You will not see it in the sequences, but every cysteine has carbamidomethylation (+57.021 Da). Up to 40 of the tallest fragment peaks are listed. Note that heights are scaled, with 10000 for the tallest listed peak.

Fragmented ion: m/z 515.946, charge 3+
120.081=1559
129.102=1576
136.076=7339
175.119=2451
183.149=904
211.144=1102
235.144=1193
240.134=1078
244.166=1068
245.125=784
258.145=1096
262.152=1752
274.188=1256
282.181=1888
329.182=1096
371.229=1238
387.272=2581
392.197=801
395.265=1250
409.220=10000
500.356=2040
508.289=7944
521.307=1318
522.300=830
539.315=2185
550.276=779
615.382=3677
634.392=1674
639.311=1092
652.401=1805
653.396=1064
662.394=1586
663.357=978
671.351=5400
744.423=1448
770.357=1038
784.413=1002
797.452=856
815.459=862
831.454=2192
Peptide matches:
* EKLWSASEDLLVR, probability 99%
PTMs: none | Chemical formula: C69H112N18O22 | Calculated monoisotopic mass: 1544.8199 Da | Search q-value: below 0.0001 | Source protein: Ras GTPase-activating-like protein IQGAP2 (Iqgap2, Q3UQ44) | Protein positions: 654-666 | Organism: Mus musculus | Observed mass: 1544.816 Da
Annotation: 175.12 is y1, 240.13 is b2-H2O, 258.15 is b2, 274.19 is y2, 371.23 is b3, 387.27 is y3, 500.36 is y4, 615.38 is y5, 744.42 is y6, 831.45 is y7

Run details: This sample is of Mus musculus origin. The study asks how amino acids regulate ammonia removal and shows that SIRT4 removes lysine carbamylation from ornithine transcarbamylase (OTC K307) to inactivate it. These two runs are carbamyl-lysine-enriched peptide analyses of mouse liver, used to screen for carbamylated proteins. Experimental condition: material: liver; extract: carbamyl-lysine peptide immunoenrichment. The sample was digested using trypsin. Setup: Orbitrap Fusion Lumos, HCD.